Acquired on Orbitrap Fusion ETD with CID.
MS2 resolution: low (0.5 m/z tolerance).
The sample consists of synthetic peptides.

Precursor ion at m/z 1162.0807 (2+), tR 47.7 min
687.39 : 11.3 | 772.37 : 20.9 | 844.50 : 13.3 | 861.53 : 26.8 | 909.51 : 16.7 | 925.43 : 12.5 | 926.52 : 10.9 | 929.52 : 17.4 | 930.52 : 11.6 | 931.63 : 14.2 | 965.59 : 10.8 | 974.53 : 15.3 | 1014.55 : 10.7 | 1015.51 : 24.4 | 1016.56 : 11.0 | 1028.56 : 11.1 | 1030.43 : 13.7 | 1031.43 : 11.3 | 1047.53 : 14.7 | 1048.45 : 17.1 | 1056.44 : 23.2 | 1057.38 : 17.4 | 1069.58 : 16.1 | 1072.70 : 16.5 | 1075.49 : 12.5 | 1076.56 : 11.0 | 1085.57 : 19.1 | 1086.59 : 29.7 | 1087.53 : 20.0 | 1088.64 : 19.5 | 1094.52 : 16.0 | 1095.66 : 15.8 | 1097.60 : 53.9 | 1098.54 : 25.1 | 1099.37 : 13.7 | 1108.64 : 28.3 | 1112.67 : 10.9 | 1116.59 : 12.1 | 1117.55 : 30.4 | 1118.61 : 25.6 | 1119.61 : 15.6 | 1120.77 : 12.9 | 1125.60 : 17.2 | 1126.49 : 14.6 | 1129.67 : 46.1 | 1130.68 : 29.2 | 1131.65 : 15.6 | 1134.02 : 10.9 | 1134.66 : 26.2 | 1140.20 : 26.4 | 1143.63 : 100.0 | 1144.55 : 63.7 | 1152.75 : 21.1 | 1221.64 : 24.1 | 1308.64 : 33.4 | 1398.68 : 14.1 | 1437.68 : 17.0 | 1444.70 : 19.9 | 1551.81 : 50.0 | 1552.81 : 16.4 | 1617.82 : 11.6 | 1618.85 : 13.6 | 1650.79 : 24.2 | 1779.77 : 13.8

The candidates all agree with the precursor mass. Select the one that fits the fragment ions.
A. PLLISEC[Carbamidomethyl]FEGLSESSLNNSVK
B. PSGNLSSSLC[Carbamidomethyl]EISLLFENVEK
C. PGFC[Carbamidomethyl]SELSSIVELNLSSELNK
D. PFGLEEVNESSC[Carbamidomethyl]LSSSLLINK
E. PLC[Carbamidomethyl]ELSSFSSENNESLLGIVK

Chosen: D (PFGLEEVNESSC[Carbamidomethyl]LSSSLLINK). Matching b and y ions: 1 for A, 1 for B, 2 for C, 12 for D and 3 for E.

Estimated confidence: high
Peak assignments:
y_6: 687.39
y_8: 861.53
y_9: 974.53
y_10: 1134.66
y_11: 1221.64
y_12: 1308.64
y_13: 1437.68
y_14: 1551.81
y_15: 1650.79
y_16: 1779.77
b_7: 772.37
b_9: 1015.51
y_8-NH3: 844.50
y_10-H2O: 1116.59
y_10-NH3: 1117.55
b_10-NH3: 1085.57
b_13-H2O: 1444.70
b_9 M+1: 1016.56
y_10-NH3 M+1: 1118.61
y_14 M+1: 1552.81